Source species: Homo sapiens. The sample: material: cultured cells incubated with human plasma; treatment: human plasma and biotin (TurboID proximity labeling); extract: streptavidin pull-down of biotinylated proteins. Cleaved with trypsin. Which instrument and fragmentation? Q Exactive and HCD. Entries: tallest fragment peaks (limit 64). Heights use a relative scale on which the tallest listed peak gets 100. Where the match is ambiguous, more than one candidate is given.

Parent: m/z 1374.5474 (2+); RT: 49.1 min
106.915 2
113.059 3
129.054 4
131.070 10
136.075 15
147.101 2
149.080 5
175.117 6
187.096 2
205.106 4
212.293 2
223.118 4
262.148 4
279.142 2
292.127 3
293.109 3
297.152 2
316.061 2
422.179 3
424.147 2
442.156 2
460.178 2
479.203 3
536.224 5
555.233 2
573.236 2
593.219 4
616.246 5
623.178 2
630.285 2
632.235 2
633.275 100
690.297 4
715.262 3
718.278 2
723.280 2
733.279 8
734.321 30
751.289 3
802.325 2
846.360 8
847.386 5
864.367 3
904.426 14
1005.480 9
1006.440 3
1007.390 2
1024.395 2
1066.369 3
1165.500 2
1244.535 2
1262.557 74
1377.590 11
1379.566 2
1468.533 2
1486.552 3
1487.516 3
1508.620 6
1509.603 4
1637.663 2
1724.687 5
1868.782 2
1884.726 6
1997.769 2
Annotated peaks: {"y1+": 175.117, "y2+": 262.148, "y3+": 422.179, "y4+": 479.203, "y5+": 536.224, "y6+": 633.275, "y7+": 734.321, "y9+": 904.426, "y10+": 1005.480, "y11+": 1165.500, "y12+": 1262.557, "y13+": 1377.590, "y14+": 1508.620, "y15+": 1637.663, "y16+": 1724.687, "y17+": 1884.726, "b3+": 292.127, "b6+": 593.219, "b8+": 751.289, "b9+": 864.367, "b10+": 1024.395, "b14+": 1486.552, "y6-NH3+": 616.246, "y12-H2O+": 1244.535, "b5-H2O+": 460.178, "b7-H2O+": 632.235, "b8-H2O+": 733.279, "b9-H2O+": 846.360, "b14-H2O+": 1468.533, "int(YE)": 293.109, "int(PC[+57.0215]TGLT)": 630.285, "immonium Y": 136.075}
Suggested sequence: AGYEGDGTLC[+57.0215]SEMDPC[+57.0215]TGLTPGGC[+57.0215]SR (99%)
PTMs: carbamidomethylation on C10, carbamidomethylation on C16 and carbamidomethylation on C24 | Formula: C108H170N32O44S4 | Calculated mass: 2747.0932 Da | Precursor error: -4.7 ppm | Bond coverage: 19 of 25 | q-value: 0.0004 | Organism: Homo sapiens | Neutral mass: 2747.080 Da